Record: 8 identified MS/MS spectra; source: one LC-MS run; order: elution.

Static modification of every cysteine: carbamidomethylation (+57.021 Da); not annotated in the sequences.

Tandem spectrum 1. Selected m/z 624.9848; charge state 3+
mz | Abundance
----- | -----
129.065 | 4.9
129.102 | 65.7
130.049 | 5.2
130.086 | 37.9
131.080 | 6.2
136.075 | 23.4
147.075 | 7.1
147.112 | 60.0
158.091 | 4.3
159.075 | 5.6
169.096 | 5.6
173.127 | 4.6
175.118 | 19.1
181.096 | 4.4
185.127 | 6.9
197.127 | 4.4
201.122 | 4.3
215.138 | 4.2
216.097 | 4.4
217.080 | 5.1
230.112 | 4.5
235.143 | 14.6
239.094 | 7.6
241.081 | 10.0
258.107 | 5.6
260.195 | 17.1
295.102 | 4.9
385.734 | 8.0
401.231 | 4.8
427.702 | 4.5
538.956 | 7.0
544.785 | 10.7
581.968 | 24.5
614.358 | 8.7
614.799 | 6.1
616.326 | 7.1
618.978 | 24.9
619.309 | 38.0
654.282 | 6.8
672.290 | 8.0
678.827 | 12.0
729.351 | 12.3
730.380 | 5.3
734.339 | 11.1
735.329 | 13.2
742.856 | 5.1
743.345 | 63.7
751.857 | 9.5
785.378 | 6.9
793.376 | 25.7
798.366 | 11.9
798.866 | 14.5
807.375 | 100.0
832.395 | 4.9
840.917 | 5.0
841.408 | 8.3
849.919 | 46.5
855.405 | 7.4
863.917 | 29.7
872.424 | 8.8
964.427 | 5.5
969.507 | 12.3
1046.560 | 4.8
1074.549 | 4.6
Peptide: EEREQLSAERQEQIK
ID confidence: confident
Could also be: none close
Explained intensity: 66%; Neutral mass: 1871.933 Da; Stretches of unproven order: R3-Q5, S7-E9
Identified fragments: 129.102 is y1-H2O | 130.086 is y1-NH3 | 131.080 is internal SA-CO | 147.112 is y1 | 159.075 is internal SA | 173.127 is internal LS-CO | 201.122 is internal LS | 230.112 is internal EQ-CO | 241.081 is b2-H2O | 258.107 is internal EQ | 260.195 is y2 | 401.231 is y6²⁺ | 427.702 is b7-H2O²⁺ | 538.956 is y13³⁺ | 544.785 is y9²⁺ | 581.968 is y14³⁺ | 614.799 is b10²⁺ | 618.978 is parent-H2O³⁺ | 619.309 is parent-NH3³⁺ | 654.282 is b5-H2O | 672.290 is b5 | 678.827 is b11²⁺ | 734.339 is b12-H2O²⁺ | 743.345 is b12²⁺ | 785.378 is b6 | 798.366 is b13-H2O²⁺ | 798.866 is b13-NH3²⁺ | 807.375 is b13²⁺ | 855.405 is b14-NH3²⁺ | 863.917 is b14²⁺

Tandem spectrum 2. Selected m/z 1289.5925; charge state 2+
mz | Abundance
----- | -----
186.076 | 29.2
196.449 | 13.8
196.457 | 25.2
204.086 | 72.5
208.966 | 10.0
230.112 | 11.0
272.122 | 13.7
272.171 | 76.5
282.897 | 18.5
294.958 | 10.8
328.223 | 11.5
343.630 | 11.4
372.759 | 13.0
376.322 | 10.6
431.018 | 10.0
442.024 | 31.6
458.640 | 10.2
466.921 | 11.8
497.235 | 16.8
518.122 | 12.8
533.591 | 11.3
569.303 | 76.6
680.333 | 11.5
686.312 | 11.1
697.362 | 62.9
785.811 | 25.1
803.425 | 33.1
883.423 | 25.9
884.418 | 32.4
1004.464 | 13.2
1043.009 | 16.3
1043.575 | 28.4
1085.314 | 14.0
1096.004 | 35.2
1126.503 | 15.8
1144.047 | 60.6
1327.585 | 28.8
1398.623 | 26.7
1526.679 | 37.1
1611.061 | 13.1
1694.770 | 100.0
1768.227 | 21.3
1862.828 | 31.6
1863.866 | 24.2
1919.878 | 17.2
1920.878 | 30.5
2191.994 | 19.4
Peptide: ASAASPSSGPAPAGAASNQDADQPAEPR
ID confidence: fairly confident
Could also be: none close
Explained intensity: 47%; Neutral mass: 2577.170 Da; Stretches of unproven order: A1-A3, A4-S5, P6-S8, G9-A11, P12-A13, G14-A15, S17-N18, Q19-D20, A21-D22, P24-E26, P27-R28
Identified fragments: 230.112 is b3 | 272.122 is internal SPS | 272.171 is y2 | 497.235 is internal PSSGPA | 569.303 is y5 | 680.333 is y6-NH3 | 697.362 is y6 | 883.423 is y8 | 1096.004 is y23²⁺ | 1126.503 is y10 | 1327.585 is y12 | 1398.623 is y13 | 1526.679 is y15 | 1694.770 is y17 | 1919.878 is y20 | 1920.878 is y20 iso1

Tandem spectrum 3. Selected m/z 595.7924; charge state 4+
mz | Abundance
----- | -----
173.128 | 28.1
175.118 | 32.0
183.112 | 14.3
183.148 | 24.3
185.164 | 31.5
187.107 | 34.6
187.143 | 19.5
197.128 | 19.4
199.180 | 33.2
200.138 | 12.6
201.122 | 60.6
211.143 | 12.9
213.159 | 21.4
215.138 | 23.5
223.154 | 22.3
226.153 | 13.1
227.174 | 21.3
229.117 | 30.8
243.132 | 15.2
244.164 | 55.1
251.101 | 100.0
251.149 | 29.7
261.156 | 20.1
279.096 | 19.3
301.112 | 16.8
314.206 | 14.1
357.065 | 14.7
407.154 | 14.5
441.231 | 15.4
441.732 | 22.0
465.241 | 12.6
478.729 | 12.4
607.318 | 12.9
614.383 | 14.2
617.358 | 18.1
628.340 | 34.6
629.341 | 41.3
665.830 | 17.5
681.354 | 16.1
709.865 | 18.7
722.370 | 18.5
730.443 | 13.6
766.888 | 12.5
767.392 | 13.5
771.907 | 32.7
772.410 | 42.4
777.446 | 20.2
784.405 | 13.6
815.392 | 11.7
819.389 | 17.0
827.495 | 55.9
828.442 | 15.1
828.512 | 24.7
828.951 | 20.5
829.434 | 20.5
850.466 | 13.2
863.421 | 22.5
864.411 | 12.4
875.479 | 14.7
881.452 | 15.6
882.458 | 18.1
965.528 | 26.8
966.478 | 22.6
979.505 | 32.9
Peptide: DYQLDVNNGPNALHGGLHGFNK
ID confidence: fairly confident
Could also be: none close
Explained intensity: 22%; Neutral mass: 2379.140 Da; Stretches of unproven order: D1-Y2, L4-N7, P10-L13, G16-H18, G19-F20, N21-K22
Identified fragments: 251.101 is a2 | 261.156 is y2 | 279.096 is b2 | 407.154 is b3 | 465.241 is y4 | 681.354 is y13²⁺ | 709.865 is y14²⁺ | 766.888 is y15²⁺ | 767.392 is y15²⁺ iso1 | 772.410 is y7 | 815.392 is y16-NH3²⁺ | 829.434 is y8 | 966.478 is y9

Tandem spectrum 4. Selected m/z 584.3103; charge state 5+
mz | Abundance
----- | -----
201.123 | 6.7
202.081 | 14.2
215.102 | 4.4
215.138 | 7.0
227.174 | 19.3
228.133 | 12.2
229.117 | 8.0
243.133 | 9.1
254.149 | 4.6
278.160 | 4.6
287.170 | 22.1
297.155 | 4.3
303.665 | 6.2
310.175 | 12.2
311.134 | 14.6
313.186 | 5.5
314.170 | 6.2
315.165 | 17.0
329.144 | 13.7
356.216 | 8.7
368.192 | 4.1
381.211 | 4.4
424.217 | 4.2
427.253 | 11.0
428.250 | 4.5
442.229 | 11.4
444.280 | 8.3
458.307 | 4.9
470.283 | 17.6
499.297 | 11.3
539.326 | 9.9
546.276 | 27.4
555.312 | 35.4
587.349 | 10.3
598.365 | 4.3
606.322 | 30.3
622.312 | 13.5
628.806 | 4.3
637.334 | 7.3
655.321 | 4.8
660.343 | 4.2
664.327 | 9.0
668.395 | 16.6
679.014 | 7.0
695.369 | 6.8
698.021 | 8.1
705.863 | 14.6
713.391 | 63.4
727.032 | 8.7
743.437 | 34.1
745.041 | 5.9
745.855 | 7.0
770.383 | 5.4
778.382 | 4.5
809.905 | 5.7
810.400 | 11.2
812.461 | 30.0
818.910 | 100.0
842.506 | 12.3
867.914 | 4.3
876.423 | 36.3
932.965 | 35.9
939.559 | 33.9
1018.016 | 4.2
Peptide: LLEAQIASGGIIDPEHGHRIDVNTAYK
ID confidence: confident
Could also be: none close
Explained intensity: 60%; Neutral mass: 2916.515 Da; Stretches of unproven order: G10-I11, G17-I20, V22-T24, Y26-K27
Identified fragments: 201.123 is internal ID-CO | 202.081 is internal SGG | 215.102 is internal DV | 215.138 is internal LE-CO | 227.174 is b2 | 228.133 is internal GGI | 229.117 is internal ID | 243.133 is internal LE | 297.155 is internal VNT-H2O | 310.175 is y2 | 311.134 is internal EAQ-H2O | 313.186 is internal AQI | 314.170 is internal LEA | 315.165 is internal VNT | 329.144 is internal EAQ | 356.216 is b3 | 381.211 is y3 | 427.253 is b4 | 442.229 is internal LEAQ | 546.276 is y14³⁺ | 555.312 is b5 | 622.312 is y16³⁺ | 637.334 is y11²⁺ | 668.395 is b6 | 679.014 is y18³⁺ | 695.369 is y6 | 698.021 is y19³⁺ | 705.863 is y12²⁺ | 727.032 is y20³⁺ | 770.383 is y13²⁺ | 809.905 is y14-H2O²⁺ | 810.400 is y7 | 818.910 is y14²⁺ | 867.914 is y15-NH3²⁺ | 876.423 is y15²⁺ | 932.965 is y16²⁺ | 1018.016 is y18²⁺
Further peaks fit a co-eluting peptide: RTGAIVDVPVGVELLGR [z=3] - 458.307 is y4 | 499.297 is b5 | 587.349 is y5 | 598.365 is b6 | 713.391 is b7 | 743.437 is y7 | 812.461 is b8 | 842.506 is y8 | 939.559 is y9

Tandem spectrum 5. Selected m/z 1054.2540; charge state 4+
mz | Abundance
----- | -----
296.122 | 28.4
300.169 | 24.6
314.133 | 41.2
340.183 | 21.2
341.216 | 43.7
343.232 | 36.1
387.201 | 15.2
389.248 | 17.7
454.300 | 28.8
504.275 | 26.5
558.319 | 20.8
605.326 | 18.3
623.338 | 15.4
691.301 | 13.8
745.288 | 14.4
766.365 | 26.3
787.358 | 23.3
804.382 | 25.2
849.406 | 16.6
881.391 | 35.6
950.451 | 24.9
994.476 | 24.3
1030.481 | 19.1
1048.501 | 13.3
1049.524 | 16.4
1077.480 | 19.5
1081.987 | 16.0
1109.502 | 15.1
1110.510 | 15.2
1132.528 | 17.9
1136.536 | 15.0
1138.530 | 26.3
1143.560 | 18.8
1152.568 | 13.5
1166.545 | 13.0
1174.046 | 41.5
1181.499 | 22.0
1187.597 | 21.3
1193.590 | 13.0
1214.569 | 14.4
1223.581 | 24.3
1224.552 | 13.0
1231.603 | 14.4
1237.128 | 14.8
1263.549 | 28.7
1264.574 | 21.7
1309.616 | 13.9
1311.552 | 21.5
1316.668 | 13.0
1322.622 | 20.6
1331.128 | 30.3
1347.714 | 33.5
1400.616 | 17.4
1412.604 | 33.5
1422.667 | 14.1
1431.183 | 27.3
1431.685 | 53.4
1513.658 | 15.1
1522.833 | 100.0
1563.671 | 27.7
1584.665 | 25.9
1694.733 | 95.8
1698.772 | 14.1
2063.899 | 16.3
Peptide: IYDNNALPELPSVPDTLPTSSFGGNTTTSDDIDFDDLTR
ID confidence: fairly confident
Could also be: none close
Explained intensity: 32%; Neutral mass: 4212.987 Da; Stretches of unproven order: I1-A6, P8-E9, P11-L17, P18-T26, S29-D30, F34-D35, L37-R39
Identified fragments: 296.122 is internal PDT-H2O | 314.133 is internal PDT | 340.183 is internal LPE | 389.248 is y3 | 504.275 is y4 | 623.338 is internal PELPSV | 691.301 is b6 | 766.365 is y6 | 787.358 is b7-NH3 | 804.382 is b7 | 881.391 is y7 | 994.476 is y8 | 1030.481 is b9 | 1109.502 is y9 | 1110.510 is y9 iso1 | 1143.560 is b10 | 1181.499 is y22²⁺ | 1223.581 is b11-NH3 | 1309.616 is b12-H2O | 1311.552 is y11 | 1412.604 is y12 | 1513.658 is y13
Further peaks fit a co-eluting peptide: WISLNTVALVTDNAVYHWSMEGDSQPVK [z=3] - 300.169 is b2 | 343.232 is y3 | 387.201 is b3 | 558.319 is y5 | 1077.480 is y10 | 1400.616 is y12 | 1563.671 is y13 | 2063.899 is y18

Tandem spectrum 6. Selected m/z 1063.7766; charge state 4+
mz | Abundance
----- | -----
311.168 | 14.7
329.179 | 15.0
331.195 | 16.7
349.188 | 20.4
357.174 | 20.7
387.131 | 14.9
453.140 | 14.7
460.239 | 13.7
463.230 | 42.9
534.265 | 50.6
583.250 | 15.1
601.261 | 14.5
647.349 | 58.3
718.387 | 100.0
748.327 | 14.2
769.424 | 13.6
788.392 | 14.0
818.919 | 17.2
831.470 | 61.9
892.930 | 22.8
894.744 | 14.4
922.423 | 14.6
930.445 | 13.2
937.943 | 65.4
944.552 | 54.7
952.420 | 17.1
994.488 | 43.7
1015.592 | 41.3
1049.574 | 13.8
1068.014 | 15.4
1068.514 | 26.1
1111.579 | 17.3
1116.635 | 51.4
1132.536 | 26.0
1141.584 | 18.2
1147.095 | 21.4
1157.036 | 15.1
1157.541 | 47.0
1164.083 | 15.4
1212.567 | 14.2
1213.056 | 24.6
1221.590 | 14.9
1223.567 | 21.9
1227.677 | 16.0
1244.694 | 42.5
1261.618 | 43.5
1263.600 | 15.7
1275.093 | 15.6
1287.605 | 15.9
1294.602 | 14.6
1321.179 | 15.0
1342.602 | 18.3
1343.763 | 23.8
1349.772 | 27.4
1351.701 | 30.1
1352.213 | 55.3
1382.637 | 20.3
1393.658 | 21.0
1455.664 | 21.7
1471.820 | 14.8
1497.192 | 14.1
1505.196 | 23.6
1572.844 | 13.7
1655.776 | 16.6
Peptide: ATTTYGLKPHDIFEANDLFENGNMTQVQTALLALANMAK
ID confidence: fairly confident
Could also be: none close
Explained intensity: 50%; Neutral mass: 4251.077 Da; Stretches of unproven order: A1-D17, N21-N23, M24-T25, M37-K39
Identified fragments: 311.168 is internal TQV-H2O | 329.179 is internal TQV | 349.188 is y3 | 357.174 is b4-H2O | 463.230 is y4 | 534.265 is y5 | 647.349 is y6 | 718.387 is y7 | 831.470 is y8 | 937.943 is b17²⁺ | 944.552 is y9 | 994.488 is b18²⁺ | 1015.592 is y10 | 1068.014 is b19²⁺ | 1068.514 is b19²⁺ iso1 | 1116.635 is y11 | 1132.536 is b20²⁺ | 1227.677 is y12-NH3 | 1244.694 is y12 | 1275.093 is b23²⁺ | 1343.763 is y13 | 1471.820 is y14

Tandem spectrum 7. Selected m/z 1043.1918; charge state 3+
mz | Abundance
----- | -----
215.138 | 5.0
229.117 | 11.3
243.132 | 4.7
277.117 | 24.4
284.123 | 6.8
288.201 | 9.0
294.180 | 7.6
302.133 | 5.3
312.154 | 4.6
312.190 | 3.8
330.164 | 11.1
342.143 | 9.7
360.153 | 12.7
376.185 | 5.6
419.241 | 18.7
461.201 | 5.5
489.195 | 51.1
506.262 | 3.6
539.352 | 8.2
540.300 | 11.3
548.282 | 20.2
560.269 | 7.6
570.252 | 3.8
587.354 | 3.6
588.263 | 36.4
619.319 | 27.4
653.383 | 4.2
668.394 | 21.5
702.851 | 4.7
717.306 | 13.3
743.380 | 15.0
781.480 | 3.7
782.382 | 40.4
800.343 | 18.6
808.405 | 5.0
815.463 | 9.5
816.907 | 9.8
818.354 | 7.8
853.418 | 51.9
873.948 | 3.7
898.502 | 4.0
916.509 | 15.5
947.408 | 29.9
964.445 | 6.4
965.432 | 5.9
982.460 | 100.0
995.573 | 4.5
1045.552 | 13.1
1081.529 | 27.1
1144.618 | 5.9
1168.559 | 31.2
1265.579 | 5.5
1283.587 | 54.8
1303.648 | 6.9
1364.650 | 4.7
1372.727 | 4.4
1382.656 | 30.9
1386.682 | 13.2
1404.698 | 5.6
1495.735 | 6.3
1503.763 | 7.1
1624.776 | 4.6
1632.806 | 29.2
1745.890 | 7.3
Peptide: (-17.03)-QTFEVETFKPLTVEIVDSVEAYAEMLR
ID confidence: confident
Could also be: none close
Explained intensity: 88%; Neutral mass: 3126.554 Da; Stretches of unproven order: Q1-F3, F8-L11, L26-R27
Identified fragments: 215.138 is internal LT | 229.117 is internal EV | 243.132 is internal EI | 277.117 is internal FE | 284.123 is internal VDS-H2O | 288.201 is y2 | 294.180 is internal PLT-H2O | 302.133 is internal VDS | 312.154 is internal VET-H2O | 312.190 is internal PLT | 330.164 is internal VET | 342.143 is b3-H2O | 360.153 is b3 | 376.185 is internal FEV | 419.241 is y3 | 461.201 is a4 | 489.195 is b4 | 540.300 is internal PLTVE | 548.282 is y4 | 560.269 is a5 | 570.252 is b5-H2O | 588.263 is b5 | 619.319 is y5 | 653.383 is internal PLTVEI | 702.851 is b12²⁺ | 717.306 is b6 | 743.380 is b13-H2O²⁺ | 782.382 is y6 | 800.343 is b7-H2O | 816.907 is b14²⁺ | 818.354 is b7 | 853.418 is y7 | 947.408 is b8-H2O | 964.445 is y8-H2O | 982.460 is y8 | 1081.529 is y9 | 1168.559 is y10 | 1265.579 is y11-H2O | 1283.587 is y11 | 1303.648 is b11 | 1364.650 is y12-H2O | 1382.656 is y12 | 1386.682 is b12-H2O | 1404.698 is b12 | 1495.735 is y13 | 1503.763 is b13 | 1624.776 is y14 | 1632.806 is b14 | 1745.890 is b15

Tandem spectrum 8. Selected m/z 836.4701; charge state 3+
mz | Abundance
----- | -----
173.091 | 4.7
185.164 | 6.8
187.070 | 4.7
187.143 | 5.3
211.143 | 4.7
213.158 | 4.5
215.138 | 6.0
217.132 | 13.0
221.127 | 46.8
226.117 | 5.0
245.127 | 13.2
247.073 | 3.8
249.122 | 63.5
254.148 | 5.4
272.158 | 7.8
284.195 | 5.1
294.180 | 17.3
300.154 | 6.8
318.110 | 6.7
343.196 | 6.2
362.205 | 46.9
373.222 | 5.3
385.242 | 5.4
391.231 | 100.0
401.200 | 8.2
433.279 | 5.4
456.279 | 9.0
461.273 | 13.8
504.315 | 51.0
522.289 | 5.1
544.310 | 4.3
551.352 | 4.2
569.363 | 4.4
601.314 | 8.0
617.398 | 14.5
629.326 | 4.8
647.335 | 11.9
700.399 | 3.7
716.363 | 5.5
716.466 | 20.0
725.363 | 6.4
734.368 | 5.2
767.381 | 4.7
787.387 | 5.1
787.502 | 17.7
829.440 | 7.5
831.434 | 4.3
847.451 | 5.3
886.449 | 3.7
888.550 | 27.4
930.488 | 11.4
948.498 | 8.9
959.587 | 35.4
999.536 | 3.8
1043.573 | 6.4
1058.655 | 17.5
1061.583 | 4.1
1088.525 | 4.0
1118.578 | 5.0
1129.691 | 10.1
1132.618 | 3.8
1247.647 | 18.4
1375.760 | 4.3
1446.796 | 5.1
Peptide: TFLVGESITLADMAVATAVLLPFK
ID confidence: confident
Could also be: none close
Explained intensity: 90%; Neutral mass: 2506.388 Da; Stretches of unproven order: T1-F2, G5-E6, F23-K24
Identified fragments: 173.091 is internal AT | 185.164 is internal LV-CO | 187.070 is internal GE | 187.143 is internal IT-CO | 211.143 is internal LP | 213.158 is internal LV | 215.138 is internal IT | 217.132 is internal PF-CO | 221.127 is a2 | 245.127 is internal PF | 247.073 is internal DM | 249.122 is b2 | 254.148 is internal VAT-H2O | 272.158 is internal VAT | 284.195 is internal AVL | 294.180 is y2 | 300.154 is internal LAD | 318.110 is internal ADM | 343.196 is internal AVAT | 362.205 is b3 | 373.222 is y3-H2O | 385.242 is internal TAVL | 391.231 is y3 | 401.200 is internal TLAD | 433.279 is a4 | 461.273 is b4 | 504.315 is y4 | 617.398 is y5 | 629.326 is b6-H2O | 647.335 is b6 | 716.363 is b7-H2O | 716.466 is y6 | 734.368 is b7 | 787.502 is y7 | 829.440 is b8-H2O | 847.451 is b8 | 888.550 is y8 | 930.488 is b9-H2O | 948.498 is b9 | 959.587 is y9 | 1043.573 is b10-H2O | 1058.655 is y10 | 1061.583 is b10 | 1129.691 is y11 | 1132.618 is b11 | 1247.647 is b12 | 1375.760 is y13 | 1446.796 is y14

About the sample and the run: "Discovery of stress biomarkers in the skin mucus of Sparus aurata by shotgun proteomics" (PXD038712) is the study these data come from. The sample originates from Sparus aurata. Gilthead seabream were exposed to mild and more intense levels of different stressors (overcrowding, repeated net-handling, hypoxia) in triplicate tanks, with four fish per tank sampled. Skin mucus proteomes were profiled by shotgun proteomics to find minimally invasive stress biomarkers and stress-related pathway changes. Recorded for this sample: material: skin mucus; treatment: hypoxia. The proteins were cleaved with trypsin. Acquired on Q Exactive.